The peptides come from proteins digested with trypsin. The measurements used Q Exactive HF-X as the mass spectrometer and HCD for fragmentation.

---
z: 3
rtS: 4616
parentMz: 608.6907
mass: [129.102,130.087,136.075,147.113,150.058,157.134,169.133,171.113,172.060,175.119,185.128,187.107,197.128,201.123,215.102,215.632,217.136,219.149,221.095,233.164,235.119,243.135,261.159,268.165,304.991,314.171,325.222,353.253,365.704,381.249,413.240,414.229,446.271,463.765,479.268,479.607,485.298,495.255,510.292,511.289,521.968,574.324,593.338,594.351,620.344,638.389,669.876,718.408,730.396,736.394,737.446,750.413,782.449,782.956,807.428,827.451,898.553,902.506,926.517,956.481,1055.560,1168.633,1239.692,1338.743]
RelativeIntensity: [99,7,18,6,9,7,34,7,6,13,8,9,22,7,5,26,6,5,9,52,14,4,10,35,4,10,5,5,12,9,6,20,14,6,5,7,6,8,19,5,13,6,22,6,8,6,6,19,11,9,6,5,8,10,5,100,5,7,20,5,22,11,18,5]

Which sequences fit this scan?
FIKPVALEVPHFASLR (99%)

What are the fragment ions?
y1 +R = 175.119, y4 +ASL = 446.271, y5 +F = 593.338, y6 +H = 730.396, y6^2 = 365.704, y7 +P = 827.451, y7^2 = 414.229, y8 +V = 926.517, y8^2 = 463.765, y9 +E = 1055.560, y10 +L = 1168.633, y11 +A = 1239.692, y11^2 = 620.344, y12 +V = 1338.743, y12^2 = 669.876, y13^2 +P = 718.408, y14^2 +K = 782.449, y14^3 = 521.968, b2 +FI = 261.159, b8 = 898.553, a2 = 233.164, int AL-CO = 157.134, int PV-CO = 169.133, int VA = 171.113, int AL = 185.128, int PV = 197.128, int SL = 201.123, int PH = 235.119, int LE = 243.135, int PVA = 268.165, int ALE = 314.171, int KPV = 325.222, int PVAL = 381.249, int VALE = 413.240, int PVALE = 510.292, y14^2 isotope = 782.956